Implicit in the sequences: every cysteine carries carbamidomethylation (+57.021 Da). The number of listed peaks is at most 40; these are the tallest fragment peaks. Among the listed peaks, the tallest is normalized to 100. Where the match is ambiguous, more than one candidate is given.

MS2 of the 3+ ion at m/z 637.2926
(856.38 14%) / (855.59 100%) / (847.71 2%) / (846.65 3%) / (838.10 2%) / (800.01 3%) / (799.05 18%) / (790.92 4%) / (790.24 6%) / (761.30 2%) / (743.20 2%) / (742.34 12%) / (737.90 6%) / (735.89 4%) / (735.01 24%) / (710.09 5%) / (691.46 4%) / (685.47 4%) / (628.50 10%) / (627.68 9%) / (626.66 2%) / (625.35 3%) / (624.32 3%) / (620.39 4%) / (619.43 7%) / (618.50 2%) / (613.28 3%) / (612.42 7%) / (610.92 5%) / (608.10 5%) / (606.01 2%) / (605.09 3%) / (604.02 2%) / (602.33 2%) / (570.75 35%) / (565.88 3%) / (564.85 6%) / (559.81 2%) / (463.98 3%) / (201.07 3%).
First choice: TVLQSDSGASDSGDEEKGK (low)
Precursor neutral mass: 1908.856 Da
Labelled peaks:
b2 201.07
y17^3+ 570.75
y14^2+ 691.46
y15^2+ 735.01
y16^2+ 799.05
y17^2+ 855.59

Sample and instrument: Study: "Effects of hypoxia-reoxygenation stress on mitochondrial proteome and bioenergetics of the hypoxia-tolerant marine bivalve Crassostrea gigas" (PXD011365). Biological source: Magallana gigas. The sample: material: gill mitochondria; extract: phosphoprotein-enriched mitochondrial proteins. The proteins had been digested by trypsin. Fragments were measured at unit resolution, so match them within 0.5 m/z.